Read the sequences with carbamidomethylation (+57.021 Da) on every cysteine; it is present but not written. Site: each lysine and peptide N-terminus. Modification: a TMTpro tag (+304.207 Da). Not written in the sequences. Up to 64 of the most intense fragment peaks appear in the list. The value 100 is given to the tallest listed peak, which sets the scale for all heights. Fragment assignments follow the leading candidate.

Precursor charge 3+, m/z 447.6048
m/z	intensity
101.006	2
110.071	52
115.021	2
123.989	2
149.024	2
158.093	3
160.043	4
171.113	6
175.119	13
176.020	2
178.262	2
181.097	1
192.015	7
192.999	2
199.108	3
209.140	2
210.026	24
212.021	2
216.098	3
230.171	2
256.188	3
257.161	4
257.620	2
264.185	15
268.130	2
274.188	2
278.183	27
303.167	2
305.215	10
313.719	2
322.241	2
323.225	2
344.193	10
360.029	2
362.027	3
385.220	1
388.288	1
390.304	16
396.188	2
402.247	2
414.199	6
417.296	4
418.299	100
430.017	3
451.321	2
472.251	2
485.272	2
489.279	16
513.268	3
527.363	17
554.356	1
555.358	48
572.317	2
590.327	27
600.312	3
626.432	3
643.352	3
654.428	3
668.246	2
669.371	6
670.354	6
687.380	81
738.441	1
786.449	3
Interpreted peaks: 175.119 -> y1 | 274.188 -> y2 | 402.247 -> y3 | 489.279 -> y4 | 590.327 -> y5 | 687.380 -> y6 | 344.193 -> y6++ | 786.449 -> y7 | 418.299 -> b1 | 555.358 -> b2 | 278.183 -> b2++ | 654.428 -> b3 | 158.093 -> y1-NH3 | 257.161 -> y2-NH3 | 385.220 -> y3-NH3 | 472.251 -> y4-NH3 | 572.317 -> y5-H2O | 669.371 -> y6-H2O | 670.354 -> y6-NH3 | 390.304 -> a1 | 527.363 -> a2 | 626.432 -> a3 | 171.113 -> int PT-CO | 181.097 -> int PT-H2O | 199.108 -> int PT | 216.098 -> int SQ | 414.199 -> int PTSQ | 513.268 -> int PTSQV | 110.071 -> H immonium | 305.215 -> intact tag
Sequences that fit:
1. LHVPTSQVR - very strong, 99%
PTMs: only the fixed ones | Formula: C53[13C]7H102N16[15N]2O16 | Monoisotopic mass: 1339.7897 Da | Precursor error: +2.2 ppm | Cleavages seen: 8 of 8 | Protein match: Myotilin (Myot, Q9JIF9) | Organism: Mus musculus | Precursor neutral mass: 1339.793 Da

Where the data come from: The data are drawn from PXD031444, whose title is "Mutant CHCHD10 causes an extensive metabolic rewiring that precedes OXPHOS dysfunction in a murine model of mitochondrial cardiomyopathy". The sample was sourced from Mus musculus. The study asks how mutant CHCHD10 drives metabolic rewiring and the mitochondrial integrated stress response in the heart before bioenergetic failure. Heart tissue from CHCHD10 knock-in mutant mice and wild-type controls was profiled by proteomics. Sample conditions: material: heart. Proteins were cut into peptides with trypsin. Instrument: Orbitrap Fusion Lumos (fragmentation by HCD).